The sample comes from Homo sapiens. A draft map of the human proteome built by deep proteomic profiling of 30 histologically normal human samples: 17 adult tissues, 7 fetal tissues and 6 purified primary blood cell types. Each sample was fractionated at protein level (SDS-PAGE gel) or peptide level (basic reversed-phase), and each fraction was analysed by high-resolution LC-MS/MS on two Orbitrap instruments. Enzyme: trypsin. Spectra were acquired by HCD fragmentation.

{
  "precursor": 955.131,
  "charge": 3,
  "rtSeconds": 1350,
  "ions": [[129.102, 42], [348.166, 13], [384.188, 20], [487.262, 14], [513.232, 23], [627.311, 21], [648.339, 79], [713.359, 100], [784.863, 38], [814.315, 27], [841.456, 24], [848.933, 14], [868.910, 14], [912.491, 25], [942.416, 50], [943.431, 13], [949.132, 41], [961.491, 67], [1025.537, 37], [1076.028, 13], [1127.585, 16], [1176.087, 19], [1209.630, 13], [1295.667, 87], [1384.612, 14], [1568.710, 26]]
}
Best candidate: (pyro)-QGKSEGEDKPQSEGKPASQAKPESQPR 90%
Modified residues: cyclisation to pyroglutamate on the N-terminus | Molecular formula: C118H191N37O46 | Theoretical neutral mass: 2862.3744 Da | Protein match: Transcription elongation factor A protein-like 5 (TCEAL5, Q5H9L2) | Measured neutral mass: 2862.371 Da
Matched peaks: 487.262 is y4, 713.359 is y6, 841.456 is y7, 912.491 is y8, 1127.585 is y10, 1295.667 is y12, 648.339 is y12++, 848.933 is y16++, 961.491 is y18++, 1025.537 is y19++, 1176.087 is y22++, 384.188 is b4, 513.232 is b5, 814.315 is b8, 942.416 is b9, 1568.710 is b15, 784.863 is b15++, 868.910 is b17++, 1076.028 is b21++, 949.132 is precursor-H2O+++, 627.311 is int. PQSEGK